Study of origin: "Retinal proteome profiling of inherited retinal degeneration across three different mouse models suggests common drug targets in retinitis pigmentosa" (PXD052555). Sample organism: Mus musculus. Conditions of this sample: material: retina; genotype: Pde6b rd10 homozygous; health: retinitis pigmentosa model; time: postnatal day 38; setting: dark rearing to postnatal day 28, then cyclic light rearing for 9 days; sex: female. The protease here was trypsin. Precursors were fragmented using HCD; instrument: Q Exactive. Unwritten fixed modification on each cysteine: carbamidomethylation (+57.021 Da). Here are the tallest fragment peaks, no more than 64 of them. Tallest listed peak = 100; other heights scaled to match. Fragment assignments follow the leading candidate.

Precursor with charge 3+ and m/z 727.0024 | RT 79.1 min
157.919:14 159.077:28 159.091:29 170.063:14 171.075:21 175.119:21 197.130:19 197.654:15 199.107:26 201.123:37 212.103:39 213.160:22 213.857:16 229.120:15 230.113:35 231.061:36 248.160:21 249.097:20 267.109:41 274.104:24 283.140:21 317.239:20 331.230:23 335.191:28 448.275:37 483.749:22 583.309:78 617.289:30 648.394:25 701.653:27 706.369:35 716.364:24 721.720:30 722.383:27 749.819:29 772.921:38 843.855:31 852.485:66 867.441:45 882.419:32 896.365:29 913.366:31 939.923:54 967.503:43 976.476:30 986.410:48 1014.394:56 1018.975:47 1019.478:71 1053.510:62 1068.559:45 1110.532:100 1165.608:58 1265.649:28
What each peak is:
y2+ +TK	248.160
y3+ +S	335.191
y4+ +L	448.275
y6+ +TV	648.394
y8+ +GF	852.485
y9+ +D	967.503
y10+ +T	1068.559
y11+ +P	1165.608
y11++	583.309
y17++	882.419
y18++ +D	939.923
y20++ +SA	1018.975
b3+ +AAS	230.113
b10+	913.366
b11+ +T	1014.394
b3-H2O+	212.103
b4-H2O+	283.140
int. SAD	274.104
y20++ M+1	1019.478
ID: AASADSTTEGTPTDGFTVLSTK, carrying a sodium ion in place of a proton (+21.982 Da) at an undetermined site - 90%
Protein match: Core histone macro-H2A.1 (Macroh2a1, Q9QZQ8) | Observed mass: 2177.985 Da